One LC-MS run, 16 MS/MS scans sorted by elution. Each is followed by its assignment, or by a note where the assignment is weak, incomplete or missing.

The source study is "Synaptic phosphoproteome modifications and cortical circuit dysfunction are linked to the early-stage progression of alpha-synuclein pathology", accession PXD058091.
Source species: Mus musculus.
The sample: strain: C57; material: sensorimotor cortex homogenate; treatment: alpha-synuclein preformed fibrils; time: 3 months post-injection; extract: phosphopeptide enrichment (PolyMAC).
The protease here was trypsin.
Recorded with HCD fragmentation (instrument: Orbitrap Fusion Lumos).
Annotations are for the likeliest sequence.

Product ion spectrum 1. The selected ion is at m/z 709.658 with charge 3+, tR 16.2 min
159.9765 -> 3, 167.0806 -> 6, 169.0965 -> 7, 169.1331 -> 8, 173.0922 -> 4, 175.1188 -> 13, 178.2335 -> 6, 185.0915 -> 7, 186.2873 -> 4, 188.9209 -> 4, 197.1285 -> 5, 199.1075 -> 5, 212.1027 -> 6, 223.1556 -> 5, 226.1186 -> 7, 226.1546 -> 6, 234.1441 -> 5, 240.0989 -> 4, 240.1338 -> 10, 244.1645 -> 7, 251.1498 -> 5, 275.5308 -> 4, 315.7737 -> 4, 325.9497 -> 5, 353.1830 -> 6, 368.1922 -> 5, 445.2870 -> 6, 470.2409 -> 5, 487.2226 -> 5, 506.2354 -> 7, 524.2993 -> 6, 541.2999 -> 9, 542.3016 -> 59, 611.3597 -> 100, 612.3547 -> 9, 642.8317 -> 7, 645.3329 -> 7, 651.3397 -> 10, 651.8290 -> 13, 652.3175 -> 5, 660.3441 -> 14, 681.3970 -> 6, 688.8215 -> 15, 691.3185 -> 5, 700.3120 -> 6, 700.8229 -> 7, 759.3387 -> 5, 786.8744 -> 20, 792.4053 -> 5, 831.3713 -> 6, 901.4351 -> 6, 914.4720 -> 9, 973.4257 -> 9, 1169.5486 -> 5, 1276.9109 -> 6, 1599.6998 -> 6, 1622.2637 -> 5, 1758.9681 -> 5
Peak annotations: -
Plausible peptides: unassigned

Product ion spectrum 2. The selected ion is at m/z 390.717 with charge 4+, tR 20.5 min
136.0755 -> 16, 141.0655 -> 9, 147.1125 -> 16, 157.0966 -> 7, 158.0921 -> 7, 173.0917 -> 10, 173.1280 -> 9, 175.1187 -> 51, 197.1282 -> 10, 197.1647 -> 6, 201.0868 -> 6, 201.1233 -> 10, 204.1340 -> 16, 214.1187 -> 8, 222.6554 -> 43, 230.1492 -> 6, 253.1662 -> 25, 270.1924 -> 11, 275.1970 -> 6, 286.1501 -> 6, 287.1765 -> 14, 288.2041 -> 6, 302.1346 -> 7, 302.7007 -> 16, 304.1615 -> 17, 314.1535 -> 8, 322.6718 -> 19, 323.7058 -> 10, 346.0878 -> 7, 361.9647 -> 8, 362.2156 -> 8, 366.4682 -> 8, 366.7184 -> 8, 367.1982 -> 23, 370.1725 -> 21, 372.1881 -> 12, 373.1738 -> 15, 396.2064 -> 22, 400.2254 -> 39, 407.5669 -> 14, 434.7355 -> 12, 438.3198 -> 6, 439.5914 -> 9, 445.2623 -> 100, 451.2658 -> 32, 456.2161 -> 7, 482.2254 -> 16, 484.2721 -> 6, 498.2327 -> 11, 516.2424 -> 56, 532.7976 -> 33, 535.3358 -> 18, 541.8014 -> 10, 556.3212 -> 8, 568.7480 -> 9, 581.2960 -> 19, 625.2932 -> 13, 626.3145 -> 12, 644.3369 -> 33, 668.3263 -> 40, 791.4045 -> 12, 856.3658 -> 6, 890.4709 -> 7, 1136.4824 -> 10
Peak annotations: -
Plausible peptides: no peptide assigned

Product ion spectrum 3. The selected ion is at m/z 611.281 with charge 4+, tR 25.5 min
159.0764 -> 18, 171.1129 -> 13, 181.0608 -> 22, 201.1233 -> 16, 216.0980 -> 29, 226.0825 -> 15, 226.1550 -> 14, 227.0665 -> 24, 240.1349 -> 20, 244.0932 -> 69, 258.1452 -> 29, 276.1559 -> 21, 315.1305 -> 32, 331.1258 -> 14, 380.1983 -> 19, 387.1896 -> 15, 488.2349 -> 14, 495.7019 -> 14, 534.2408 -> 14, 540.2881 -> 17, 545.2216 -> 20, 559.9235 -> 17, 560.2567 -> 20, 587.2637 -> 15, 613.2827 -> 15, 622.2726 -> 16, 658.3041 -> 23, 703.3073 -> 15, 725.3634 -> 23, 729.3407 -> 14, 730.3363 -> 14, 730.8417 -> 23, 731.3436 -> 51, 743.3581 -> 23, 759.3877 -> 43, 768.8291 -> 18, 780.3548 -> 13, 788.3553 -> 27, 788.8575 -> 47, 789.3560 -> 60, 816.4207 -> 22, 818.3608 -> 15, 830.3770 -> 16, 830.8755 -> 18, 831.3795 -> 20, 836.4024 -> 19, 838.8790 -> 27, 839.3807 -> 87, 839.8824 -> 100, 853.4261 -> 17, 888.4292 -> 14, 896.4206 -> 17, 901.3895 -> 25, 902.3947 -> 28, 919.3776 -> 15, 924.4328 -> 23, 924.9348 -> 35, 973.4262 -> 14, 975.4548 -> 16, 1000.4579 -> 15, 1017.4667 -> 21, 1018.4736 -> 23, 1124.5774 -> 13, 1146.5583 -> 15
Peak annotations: -
Plausible peptides: unidentified

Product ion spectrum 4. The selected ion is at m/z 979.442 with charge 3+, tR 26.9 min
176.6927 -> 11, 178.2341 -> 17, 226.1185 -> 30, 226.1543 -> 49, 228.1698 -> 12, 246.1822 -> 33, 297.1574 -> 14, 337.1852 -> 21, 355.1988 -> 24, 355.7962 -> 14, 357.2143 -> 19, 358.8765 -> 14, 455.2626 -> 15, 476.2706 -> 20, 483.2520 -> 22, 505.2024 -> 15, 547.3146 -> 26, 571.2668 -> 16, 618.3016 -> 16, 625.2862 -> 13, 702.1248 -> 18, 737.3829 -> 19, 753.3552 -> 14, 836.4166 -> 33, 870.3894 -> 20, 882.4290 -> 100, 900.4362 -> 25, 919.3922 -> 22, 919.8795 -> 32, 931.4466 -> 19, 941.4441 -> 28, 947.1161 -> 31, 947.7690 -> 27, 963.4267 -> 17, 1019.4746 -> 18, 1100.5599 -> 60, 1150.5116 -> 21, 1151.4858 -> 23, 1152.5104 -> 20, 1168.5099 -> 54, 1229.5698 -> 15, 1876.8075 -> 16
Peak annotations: -
Plausible peptides: not identified

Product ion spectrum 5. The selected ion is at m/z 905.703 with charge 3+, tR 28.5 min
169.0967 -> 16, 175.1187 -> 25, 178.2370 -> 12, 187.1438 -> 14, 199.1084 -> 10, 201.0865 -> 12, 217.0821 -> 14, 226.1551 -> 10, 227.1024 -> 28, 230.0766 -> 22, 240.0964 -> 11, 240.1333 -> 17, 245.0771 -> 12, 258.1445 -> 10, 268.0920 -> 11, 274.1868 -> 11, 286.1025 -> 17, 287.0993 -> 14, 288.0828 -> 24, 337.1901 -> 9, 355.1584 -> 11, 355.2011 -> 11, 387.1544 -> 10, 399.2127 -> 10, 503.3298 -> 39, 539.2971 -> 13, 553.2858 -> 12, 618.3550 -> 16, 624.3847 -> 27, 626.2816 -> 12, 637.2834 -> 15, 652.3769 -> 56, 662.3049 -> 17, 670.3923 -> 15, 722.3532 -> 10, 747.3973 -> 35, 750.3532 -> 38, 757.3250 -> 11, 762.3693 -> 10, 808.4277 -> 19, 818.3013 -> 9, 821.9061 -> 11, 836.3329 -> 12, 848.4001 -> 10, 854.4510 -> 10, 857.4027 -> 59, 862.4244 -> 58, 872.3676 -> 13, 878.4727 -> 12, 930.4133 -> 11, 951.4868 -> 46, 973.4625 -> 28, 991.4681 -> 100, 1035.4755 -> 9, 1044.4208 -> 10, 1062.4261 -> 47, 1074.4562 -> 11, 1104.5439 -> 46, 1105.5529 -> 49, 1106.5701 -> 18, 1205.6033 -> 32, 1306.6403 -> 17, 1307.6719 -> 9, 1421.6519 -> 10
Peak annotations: -
Plausible peptides: unidentified

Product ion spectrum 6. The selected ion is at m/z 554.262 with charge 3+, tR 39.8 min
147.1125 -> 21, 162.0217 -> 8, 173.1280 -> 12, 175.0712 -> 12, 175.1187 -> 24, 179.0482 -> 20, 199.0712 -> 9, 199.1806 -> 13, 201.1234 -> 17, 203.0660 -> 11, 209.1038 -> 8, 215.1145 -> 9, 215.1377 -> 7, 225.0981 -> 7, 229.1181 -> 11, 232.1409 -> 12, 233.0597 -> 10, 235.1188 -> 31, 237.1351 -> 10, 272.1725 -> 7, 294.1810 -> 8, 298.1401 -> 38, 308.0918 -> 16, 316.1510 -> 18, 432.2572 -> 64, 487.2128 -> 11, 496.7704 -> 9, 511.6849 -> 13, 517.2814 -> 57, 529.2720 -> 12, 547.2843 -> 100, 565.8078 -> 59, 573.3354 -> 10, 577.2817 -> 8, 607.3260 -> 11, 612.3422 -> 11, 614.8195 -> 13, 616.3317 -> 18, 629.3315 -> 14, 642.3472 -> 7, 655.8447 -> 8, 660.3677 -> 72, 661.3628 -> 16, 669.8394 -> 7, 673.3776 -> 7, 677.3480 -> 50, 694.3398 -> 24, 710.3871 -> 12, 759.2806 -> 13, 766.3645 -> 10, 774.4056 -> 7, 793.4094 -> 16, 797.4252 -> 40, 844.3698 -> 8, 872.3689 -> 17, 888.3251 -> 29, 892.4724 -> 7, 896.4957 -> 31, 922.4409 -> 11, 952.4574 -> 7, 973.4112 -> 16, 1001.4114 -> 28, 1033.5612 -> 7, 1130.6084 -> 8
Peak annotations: -
Plausible peptides: no confident match

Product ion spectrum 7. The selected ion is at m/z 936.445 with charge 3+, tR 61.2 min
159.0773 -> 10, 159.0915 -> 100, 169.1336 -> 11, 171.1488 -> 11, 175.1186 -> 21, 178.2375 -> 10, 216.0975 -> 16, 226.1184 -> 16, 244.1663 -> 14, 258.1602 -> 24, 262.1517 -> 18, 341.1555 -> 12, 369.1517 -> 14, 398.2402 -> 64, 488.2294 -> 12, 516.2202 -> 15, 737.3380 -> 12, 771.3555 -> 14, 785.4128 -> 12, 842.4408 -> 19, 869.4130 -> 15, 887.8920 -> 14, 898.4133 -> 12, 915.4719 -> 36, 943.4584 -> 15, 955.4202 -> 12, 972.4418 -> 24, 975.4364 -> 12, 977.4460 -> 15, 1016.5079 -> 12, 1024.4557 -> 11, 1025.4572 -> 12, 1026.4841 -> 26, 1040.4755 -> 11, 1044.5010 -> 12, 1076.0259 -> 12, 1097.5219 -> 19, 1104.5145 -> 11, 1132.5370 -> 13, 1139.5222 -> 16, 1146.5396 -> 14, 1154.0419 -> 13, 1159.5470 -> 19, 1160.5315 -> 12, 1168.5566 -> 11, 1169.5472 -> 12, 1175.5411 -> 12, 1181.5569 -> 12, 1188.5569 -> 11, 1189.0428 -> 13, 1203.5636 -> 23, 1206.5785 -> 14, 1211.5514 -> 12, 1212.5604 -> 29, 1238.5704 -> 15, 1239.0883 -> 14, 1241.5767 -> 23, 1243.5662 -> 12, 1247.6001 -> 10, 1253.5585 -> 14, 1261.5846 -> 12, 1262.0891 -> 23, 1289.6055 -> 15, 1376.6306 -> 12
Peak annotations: -
Plausible peptides: no confident match

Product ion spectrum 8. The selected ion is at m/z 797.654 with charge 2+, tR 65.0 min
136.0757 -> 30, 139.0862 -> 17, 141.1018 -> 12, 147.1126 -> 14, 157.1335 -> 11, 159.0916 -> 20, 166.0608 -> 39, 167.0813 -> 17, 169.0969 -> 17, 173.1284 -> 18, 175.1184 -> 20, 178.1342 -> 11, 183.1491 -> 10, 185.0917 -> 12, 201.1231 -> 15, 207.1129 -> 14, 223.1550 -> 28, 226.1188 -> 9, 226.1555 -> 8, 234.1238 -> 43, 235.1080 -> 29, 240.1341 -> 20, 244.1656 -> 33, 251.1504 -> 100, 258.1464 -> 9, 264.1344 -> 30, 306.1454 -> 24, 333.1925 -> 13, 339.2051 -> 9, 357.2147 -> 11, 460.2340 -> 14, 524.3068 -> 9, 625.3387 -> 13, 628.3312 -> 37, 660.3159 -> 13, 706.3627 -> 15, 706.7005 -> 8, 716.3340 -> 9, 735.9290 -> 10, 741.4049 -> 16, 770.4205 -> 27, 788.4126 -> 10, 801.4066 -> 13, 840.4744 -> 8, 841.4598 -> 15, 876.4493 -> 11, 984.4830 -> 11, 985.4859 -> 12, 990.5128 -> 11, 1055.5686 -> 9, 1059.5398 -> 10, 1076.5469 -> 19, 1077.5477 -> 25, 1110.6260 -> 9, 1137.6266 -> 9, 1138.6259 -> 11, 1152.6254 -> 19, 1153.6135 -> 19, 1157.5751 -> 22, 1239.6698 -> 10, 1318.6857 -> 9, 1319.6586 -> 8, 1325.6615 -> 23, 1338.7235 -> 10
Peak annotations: -
Plausible peptides: no confident match

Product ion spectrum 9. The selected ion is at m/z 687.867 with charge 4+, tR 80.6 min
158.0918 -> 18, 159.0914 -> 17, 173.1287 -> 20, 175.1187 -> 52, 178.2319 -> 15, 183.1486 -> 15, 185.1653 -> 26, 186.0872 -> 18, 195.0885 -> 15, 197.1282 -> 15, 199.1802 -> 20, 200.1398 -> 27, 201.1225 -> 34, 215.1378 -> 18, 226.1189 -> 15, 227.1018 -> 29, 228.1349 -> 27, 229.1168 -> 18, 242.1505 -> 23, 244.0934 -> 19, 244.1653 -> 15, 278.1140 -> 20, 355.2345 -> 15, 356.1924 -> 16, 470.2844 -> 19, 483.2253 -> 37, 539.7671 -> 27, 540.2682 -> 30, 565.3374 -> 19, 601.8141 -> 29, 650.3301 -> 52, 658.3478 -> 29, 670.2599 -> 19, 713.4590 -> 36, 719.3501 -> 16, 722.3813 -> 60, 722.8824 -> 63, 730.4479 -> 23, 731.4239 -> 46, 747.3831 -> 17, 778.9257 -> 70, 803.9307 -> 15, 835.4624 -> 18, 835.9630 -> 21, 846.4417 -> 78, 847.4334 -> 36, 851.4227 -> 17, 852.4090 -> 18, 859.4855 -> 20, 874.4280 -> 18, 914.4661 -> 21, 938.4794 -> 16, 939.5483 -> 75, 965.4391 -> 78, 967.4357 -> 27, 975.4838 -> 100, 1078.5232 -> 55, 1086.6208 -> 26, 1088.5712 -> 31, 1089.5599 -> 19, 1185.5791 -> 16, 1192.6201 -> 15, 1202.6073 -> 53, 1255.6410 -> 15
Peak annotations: -
Plausible peptides: no reliable match

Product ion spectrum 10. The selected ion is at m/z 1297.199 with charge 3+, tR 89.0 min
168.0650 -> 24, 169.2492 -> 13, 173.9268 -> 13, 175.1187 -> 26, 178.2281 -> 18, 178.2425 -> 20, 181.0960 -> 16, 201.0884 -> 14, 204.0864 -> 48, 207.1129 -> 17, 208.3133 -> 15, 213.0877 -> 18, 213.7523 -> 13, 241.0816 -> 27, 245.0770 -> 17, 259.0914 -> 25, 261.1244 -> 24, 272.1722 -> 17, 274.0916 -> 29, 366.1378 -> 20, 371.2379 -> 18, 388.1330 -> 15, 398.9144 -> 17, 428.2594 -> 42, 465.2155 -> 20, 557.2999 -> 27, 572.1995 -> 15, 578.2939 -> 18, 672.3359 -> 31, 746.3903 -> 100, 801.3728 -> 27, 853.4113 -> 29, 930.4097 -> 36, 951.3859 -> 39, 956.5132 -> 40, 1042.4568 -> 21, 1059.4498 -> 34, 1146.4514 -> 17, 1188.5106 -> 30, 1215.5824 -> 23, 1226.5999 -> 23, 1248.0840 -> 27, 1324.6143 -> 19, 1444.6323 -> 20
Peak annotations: -
Plausible peptides: unassigned

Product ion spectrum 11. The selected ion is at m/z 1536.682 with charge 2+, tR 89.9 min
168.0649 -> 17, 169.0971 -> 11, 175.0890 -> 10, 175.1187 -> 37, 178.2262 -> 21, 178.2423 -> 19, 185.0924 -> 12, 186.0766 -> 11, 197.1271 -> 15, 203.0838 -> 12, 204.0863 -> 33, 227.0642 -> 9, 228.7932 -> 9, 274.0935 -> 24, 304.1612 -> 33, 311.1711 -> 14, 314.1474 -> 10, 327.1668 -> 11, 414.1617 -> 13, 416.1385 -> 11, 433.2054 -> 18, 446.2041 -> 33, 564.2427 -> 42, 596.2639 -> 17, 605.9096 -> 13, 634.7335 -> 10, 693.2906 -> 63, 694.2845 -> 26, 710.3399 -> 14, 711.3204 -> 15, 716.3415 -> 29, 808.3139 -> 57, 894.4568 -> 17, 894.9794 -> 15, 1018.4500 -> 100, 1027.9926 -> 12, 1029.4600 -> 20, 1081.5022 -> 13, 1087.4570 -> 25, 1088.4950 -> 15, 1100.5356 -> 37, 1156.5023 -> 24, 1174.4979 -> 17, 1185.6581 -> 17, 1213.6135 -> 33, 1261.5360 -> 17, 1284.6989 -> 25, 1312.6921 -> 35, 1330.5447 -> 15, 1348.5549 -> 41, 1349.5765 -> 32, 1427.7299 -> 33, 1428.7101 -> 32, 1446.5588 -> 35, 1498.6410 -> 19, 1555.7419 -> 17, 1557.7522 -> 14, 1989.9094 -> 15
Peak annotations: -
Plausible peptides: unassigned

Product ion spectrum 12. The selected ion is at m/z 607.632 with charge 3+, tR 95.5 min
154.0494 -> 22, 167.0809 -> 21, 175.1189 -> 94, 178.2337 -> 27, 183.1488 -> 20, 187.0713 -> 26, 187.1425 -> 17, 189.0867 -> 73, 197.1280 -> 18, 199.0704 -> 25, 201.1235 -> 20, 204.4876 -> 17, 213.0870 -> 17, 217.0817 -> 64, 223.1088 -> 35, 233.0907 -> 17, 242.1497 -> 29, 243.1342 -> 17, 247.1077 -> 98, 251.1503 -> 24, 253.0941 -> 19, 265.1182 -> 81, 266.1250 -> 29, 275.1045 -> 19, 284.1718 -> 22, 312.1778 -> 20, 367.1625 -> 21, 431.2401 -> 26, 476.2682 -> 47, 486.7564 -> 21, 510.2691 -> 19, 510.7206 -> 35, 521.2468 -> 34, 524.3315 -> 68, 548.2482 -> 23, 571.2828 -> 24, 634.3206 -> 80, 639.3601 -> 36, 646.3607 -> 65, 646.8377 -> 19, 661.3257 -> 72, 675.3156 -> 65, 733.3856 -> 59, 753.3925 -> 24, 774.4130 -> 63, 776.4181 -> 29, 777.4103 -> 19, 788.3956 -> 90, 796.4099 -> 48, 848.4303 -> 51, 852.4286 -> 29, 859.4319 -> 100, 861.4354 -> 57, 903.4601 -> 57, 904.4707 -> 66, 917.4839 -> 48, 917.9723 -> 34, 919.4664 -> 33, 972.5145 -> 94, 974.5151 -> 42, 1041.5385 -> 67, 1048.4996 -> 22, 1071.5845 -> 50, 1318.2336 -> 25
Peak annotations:
- y2, 284.17
- y3, 431.24
- y5, 675.32
- y6, 788.40
- y7, 859.43
- y8, 972.51
- y8²⁺, 486.76
- y9, 1071.58
Plausible peptides:
1) SS[+79.9663]LDGPIVLAIEDFHK: low, 45%
2) S[+79.9663]SLDGPIVLAIEDFHK: low, 45%
From protein: Cytoplasmic FMR1-interacting protein 2 (Cyfip2, Q5SQX6)
Species: Mus musculus

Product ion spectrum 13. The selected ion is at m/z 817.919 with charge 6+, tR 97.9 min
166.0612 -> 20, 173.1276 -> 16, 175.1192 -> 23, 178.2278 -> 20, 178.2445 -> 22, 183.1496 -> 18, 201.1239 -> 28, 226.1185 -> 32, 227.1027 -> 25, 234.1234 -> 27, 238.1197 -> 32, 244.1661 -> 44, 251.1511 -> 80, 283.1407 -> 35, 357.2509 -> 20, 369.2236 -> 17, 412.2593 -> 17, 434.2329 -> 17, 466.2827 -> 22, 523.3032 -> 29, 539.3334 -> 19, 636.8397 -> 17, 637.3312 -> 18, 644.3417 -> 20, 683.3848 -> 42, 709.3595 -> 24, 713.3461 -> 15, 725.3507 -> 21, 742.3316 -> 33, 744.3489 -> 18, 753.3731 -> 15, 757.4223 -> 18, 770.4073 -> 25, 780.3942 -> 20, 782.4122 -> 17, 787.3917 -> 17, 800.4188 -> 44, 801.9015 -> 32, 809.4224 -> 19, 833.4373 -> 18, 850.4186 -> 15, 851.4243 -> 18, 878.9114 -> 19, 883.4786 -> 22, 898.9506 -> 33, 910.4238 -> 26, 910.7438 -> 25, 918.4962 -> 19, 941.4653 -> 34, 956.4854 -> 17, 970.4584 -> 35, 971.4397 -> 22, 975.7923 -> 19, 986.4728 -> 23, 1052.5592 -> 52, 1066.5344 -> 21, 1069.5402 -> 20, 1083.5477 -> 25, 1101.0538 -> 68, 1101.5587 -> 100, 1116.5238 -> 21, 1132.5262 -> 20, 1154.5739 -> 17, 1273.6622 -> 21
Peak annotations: -
Plausible peptides: no reliable match

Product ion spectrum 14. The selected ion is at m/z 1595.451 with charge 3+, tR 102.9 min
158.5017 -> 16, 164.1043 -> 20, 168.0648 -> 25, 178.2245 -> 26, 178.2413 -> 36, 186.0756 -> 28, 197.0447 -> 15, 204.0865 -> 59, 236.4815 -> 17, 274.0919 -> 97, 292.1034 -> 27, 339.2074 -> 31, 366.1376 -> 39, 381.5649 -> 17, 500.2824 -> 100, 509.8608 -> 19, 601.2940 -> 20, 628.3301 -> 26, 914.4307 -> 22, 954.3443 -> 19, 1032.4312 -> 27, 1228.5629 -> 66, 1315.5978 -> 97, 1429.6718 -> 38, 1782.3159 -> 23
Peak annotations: -
Plausible peptides: unknown

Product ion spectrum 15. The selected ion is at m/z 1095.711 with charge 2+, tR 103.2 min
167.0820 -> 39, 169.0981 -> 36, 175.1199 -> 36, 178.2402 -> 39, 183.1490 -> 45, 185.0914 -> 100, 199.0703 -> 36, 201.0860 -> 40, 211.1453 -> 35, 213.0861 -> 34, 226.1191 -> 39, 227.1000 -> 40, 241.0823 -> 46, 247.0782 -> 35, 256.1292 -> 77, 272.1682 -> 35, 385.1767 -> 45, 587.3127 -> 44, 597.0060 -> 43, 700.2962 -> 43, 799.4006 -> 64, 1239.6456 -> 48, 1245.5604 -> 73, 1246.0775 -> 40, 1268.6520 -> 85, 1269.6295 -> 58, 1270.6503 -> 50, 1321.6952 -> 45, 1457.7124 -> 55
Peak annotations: -
Plausible peptides: unidentified

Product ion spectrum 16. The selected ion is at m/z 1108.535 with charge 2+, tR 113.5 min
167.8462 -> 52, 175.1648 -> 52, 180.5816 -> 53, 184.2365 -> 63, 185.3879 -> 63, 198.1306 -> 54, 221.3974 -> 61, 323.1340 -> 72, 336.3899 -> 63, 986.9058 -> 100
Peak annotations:
- b3, 323.13
Plausible peptides:
1) [-17.0265]-QNPLERLGT[+79.9663]GGAYEVKQHR: very low, 20%
2) [-17.0265]-QNPLERLGTGGAY[+79.9663]EVKQHR: very low, 10%
3) anything else: moderate, 70%